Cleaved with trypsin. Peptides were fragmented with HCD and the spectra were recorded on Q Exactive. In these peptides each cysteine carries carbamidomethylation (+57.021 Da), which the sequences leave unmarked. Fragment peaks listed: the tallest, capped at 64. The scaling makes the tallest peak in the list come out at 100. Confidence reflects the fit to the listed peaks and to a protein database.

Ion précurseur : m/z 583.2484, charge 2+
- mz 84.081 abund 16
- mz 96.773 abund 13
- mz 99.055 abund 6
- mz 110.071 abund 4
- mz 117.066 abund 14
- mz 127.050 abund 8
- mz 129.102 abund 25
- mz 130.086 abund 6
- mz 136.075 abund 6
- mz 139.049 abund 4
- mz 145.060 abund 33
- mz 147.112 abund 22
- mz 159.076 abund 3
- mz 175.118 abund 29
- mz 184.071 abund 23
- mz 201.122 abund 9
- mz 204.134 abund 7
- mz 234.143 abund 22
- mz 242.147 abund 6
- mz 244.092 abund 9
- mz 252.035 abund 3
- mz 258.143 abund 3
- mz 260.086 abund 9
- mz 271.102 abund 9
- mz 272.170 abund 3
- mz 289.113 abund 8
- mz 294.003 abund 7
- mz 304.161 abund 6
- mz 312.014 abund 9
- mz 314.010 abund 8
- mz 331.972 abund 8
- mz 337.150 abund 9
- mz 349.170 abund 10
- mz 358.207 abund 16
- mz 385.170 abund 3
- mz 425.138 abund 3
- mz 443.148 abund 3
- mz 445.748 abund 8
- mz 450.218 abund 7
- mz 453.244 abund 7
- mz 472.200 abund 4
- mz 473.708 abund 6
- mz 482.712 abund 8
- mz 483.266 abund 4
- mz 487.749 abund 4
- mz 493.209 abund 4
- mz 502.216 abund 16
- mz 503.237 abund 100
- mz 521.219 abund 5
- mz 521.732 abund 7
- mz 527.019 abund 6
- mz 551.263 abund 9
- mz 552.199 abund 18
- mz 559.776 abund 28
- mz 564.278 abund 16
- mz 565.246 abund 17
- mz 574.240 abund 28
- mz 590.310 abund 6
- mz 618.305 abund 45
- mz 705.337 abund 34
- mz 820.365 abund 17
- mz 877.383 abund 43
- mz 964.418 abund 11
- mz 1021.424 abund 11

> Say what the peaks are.
147.112  y1
234.143  y2
349.170  y3
450.218  y4
618.305  y6
705.337  y7
820.365  y8
877.383  y9
964.418  y10
482.712  y10²⁺
145.060  b2
289.113  b4
129.102  y1-H2O
130.086  y1-NH3
473.708  y10-H2O²⁺
502.216  y11-H2O²⁺
127.050  b2-H2O
184.071  b3-H2O
271.102  b4-H2O
443.148  b6-H2O
117.066  a2
574.240  precursor-H2O²⁺
260.086  internal-SGD
385.170  internal-PATD
472.200  internal-PATDS
84.081  immonium K-NH3

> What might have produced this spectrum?
GSGSGDSPATDSK
Match confidence: confident, 99%
Not ruled out: none close

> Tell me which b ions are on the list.
b2 and b4.

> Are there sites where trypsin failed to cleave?
Zero missed sites.